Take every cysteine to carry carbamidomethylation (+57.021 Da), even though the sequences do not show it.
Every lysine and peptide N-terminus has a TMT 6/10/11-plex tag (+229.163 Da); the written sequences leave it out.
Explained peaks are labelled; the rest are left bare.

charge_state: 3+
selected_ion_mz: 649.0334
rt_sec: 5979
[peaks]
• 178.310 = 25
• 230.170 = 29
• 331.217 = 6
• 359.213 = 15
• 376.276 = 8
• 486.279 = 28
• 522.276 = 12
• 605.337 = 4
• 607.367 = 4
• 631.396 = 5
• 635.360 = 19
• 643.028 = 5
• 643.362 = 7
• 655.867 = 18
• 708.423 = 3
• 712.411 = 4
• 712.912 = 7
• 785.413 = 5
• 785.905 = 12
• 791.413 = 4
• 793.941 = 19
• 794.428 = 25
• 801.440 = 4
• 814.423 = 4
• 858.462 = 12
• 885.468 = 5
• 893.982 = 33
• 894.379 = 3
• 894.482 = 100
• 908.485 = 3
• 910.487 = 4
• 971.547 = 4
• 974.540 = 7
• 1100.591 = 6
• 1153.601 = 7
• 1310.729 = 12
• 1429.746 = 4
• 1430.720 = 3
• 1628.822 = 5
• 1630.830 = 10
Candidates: unidentified
Observed mass: 1944.078 Da

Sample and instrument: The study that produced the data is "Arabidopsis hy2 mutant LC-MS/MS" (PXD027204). The sample analysed here came from Arabidopsis thaliana. Sample conditions: strain: Col-4; material: seedlings; genotype: wild type; medium: half-strength Murashige and Skoog, 1% sucrose, agar; fraction: 5. enzyme=trypsin. Mass spectrometer: Orbitrap Fusion Lumos. Fragmentation method: HCD.